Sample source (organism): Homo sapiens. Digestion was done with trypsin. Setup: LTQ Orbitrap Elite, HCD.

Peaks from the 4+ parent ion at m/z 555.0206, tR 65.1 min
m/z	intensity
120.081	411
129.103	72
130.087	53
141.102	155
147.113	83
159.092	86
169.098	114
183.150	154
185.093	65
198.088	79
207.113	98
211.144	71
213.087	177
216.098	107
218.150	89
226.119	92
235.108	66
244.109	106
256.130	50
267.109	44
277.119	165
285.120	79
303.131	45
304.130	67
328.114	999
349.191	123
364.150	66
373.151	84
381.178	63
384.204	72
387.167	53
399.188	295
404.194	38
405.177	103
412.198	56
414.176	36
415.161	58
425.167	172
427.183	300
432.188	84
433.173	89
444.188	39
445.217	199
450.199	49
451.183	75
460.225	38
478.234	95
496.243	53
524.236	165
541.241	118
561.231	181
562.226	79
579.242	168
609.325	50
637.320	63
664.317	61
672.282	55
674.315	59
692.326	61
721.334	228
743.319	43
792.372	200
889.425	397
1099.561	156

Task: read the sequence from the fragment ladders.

The 4+ precursor at m/z 555.0206 corresponds to a neutral mass of 2216.053 Da.

The y series is read from the C-terminus and starts from water plus a proton (19.018):
y1 147.113: +128.095 = K
y2 218.150: +71.037 = A
y3 349.191: +131.041 = M
y4 478.234: +129.043 = E
y5 664.317: +186.083 = W
y6 721.334: +57.017 = G
y7 792.372: +71.038 = A
y8 889.425: +97.053 = P
y10 1099.561: +210.136 = tentatively L/I + P, order unknown
Gap between the last y ion and the whole peptide (MH+): 1117.50 = a gap, left open

b-ion series, N-terminus onward, starting at 1.007 (a proton):
b2 216.098: +215.091 = tentatively N + T, or Q + S, order unknown
b3 303.131: +87.033 = S
b4 450.199: +147.068 = F
b5 579.242: +129.043 = E
b6 692.326: +113.084 = L/I

Between the cleavages of b 692.326 and y 1099.561, by the precursor mass: 426.18 = a gap, left open

That gives [gap 215.091]SFEL[gap 426.18][gap 210.136]PAGWEMAK; these steps do not settle the rest. Mass does not tell L from I, so L stands for either.

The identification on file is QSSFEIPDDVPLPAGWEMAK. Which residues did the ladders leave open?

215.091: QS, 215.091 by calculation
426.18: PDDV, 426.175 by calculation
210.136: PL, 210.137 by calculation
Its calculated mass is 2216.046 Da, and the precursor gives 2216.053.

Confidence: confident, 99%
Fragment annotation: internal PDD 328.11 | imm. F 120.08 | y8 889.43 | internal PDDV 427.18 | y6 721.33 | y7 792.37 | y8++ 445.22 | b5-H2O 561.23 | internal PD 213.09 | b5 579.24 | internal FE 277.12 | internal PDDVP 524.24 | y10 1099.56 | internal PA-CO 141.10 | internal IP-CO 183.15 | y3 349.19 | internal PAGWE 541.24 | internal PA 169.10 | b2 216.10 | internal GW 244.11 | internal SF-CO 207.11 | y4 478.23 | internal PAG 226.12 | y2 218.15 | b4-NH3 433.17 | imm. W 159.09 | b4-H2O 432.19 | internal GWE 373.15 | y1 147.11 | b3-H2O 285.12 | b2-H2O 198.09 | internal SSFE 451.18 | y1-H2O 129.10 | internal IP 211.14 | internal SF 235.11 | internal SFE 364.15 | internal PD-CO 185.09 | internal PDDVPL 637.32 | y5 664.32 | b6 692.33 | b6-H2O 674.32 | internal PAGW 412.20 | internal PAGWEM 672.28 | y1-NH3 130.09 | b4 450.20 | b3 303.13 | internal AGWE 444.19 | y4-H2O 460.23